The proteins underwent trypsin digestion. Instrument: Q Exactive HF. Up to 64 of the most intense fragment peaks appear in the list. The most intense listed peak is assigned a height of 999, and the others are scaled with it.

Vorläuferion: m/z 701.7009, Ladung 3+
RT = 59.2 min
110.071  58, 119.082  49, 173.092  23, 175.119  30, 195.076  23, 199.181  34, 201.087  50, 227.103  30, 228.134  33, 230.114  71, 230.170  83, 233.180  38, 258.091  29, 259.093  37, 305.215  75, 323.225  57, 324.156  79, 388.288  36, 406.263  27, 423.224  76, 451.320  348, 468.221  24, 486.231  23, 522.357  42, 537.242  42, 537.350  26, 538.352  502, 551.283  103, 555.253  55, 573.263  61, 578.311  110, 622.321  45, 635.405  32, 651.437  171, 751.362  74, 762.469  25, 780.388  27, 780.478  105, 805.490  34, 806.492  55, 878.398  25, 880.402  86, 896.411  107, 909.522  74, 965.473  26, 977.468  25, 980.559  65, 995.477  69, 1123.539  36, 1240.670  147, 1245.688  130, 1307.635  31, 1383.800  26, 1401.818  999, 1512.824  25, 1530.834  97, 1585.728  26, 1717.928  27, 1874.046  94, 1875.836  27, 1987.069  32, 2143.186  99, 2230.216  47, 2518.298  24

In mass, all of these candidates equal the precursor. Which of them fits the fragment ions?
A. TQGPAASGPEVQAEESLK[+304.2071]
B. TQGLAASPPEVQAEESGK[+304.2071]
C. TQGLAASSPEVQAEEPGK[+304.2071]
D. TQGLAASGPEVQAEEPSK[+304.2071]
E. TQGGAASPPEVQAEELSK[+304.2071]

Option: E; peptide: TQGGAASPPEVQAEELSK[+304.2071]. b and y ions matched in the spectrum: 9 for A, 2 for B, 2 for C, 4 for D and 13 for E.

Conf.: 0.99
Peak identities: y1 at 451.320, y2 at 538.352, y3 at 651.437, y4 at 780.478, y5 at 909.522, y6 at 980.559, y11 at 1530.834, b2 at 230.114, b6 at 486.231, b7 at 573.263, b10 at 896.411, b11 at 995.477, b12 at 1123.539, y4-H2O at 762.469, y11-H2O at 1512.824, b6-H2O at 468.221, b7-H2O at 555.253, b10-H2O at 878.398, b11-H2O at 977.468, PPE internal at 324.156, PPEV internal at 423.224, PPEVQ internal at 551.283, PPEVQA internal at 622.321, intact tag at 305.215